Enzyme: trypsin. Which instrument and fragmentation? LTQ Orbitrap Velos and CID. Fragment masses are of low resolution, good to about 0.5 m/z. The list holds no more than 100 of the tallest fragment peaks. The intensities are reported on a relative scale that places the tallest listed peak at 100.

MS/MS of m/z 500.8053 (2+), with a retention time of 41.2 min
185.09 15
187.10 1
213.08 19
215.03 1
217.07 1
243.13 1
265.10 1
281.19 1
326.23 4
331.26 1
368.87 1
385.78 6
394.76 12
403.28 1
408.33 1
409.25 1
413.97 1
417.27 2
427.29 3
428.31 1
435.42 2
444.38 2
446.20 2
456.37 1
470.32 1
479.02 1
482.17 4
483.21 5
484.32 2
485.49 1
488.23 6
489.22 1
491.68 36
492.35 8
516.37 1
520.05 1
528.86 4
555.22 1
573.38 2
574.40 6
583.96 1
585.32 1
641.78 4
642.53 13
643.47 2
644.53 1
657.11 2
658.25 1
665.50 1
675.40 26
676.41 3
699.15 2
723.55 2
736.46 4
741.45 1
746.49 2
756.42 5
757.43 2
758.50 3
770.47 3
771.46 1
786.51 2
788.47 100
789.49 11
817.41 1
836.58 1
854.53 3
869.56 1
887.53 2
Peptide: LVLTQDAIK (confidence 99%)
PTMs: none | Elemental formula: C45H81N11O14 | Calculated mass: 999.5964 Da | Mass error: -0.4 ppm | Explained intensity: 69% | Bonds covered: 6 of 8 | Observed mass: 999.596 Da | Residues whose order the peaks leave open: D6-I8
Annotated peaks: 446.20 -> y(4)+; 574.40 -> y(5)+; 675.40 -> y(6)+; 788.47 -> y(7)+; 394.76 -> y(7)++; 887.53 -> y(8)+; 213.08 -> b(2)+; 326.23 -> b(3)+; 427.29 -> b(4)+; 854.53 -> b(8)+; 770.47 -> y(7)-H2O+; 385.78 -> y(7)-H2O++; 185.09 -> a(2)+; 491.68 -> p-H2O++; 676.41 -> y(6)+ isotope; 789.49 -> y(7)+ isotope